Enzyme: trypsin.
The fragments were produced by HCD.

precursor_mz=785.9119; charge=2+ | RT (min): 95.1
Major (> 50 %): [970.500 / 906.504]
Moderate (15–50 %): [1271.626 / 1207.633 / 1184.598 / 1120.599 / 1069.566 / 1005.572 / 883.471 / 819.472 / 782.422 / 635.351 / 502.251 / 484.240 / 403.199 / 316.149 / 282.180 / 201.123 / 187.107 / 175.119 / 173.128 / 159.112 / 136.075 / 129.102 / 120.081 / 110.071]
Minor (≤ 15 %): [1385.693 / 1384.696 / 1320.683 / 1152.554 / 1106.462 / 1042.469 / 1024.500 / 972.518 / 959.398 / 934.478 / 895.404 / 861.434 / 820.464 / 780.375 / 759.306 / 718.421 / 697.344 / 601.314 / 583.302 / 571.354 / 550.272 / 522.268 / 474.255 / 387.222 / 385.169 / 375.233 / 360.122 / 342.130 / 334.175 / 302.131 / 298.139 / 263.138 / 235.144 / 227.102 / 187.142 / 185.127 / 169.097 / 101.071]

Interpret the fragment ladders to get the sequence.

Precursor record: m/z 785.9119 | charge 2+ | neutral mass 1569.809 Da.

The y-ion series, read from the C-terminus, with a start of 19.018 (water plus a proton):
y1 175.119: +156.101 = R
y3 375.233: +200.114 = possibly L/I + S, or T + V
y4 522.268: +147.035 = M(+15.99)
y5 635.351: +113.083 = L/I
y6 782.422: +147.071 = F
y7 883.471: +101.049 = T
y8 970.500: +87.029 = S
y9 1069.566: +99.066 = V
y10 1184.598: +115.032 = D
y11 1271.626: +87.028 = S
y12 1384.696: +113.070 = L/I
Gap between the last y ion and the whole peptide (MH+): 186.12 = a stretch of undetermined residues

Starting from a proton (1.007), the b series reads from the N-terminus:
b2 187.107: +186.100 = possibly S + V
b4 387.222: +200.115 = possibly L/I + S, or T + V
b5 502.251: +115.029 = D
b6 601.314: +99.063 = V

That gives [gap 186.100]LSDVSTFLM[Oxidation][gap 200.114]R; these steps do not settle the rest. Any L could be I.

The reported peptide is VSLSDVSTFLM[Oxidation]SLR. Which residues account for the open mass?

VS accounts for the 186.100 gap (calc. 186.100).
SL accounts for the 200.114 gap (calc. 200.116).
Whole peptide: calculated 1569.807 Da, measured 1569.809.

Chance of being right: 0.99
Peaks accounted for: 175.12 y1, 375.23 y3, 522.27 y4, 635.35 y5, 782.42 y6, 883.47 y7, 970.50 y8, 1069.57 y9, 1184.60 y10, 1271.63 y11, 1384.70 y12, 187.11 b2, 387.22 b4, 502.25 b5, 601.31 b6, 571.35 y5-CH4SO, 718.42 y6-CH4SO, 819.47 y7-CH4SO, 906.50 y8-CH4SO, 1005.57 y9-CH4SO, 1120.60 y10-CH4SO, 1207.63 y11-CH4SO, 169.10 b2-H2O, 282.18 b3-H2O, 484.24 b5-H2O, 583.30 b6-H2O, 159.11 a2, 474.26 a5, 173.13 internal SL-CO, 201.12 internal SL, 298.14 internal LSD-H2O, 302.13 internal SDV, 316.15 internal LSD, 120.08 Imm-F, 1385.69 y12 13C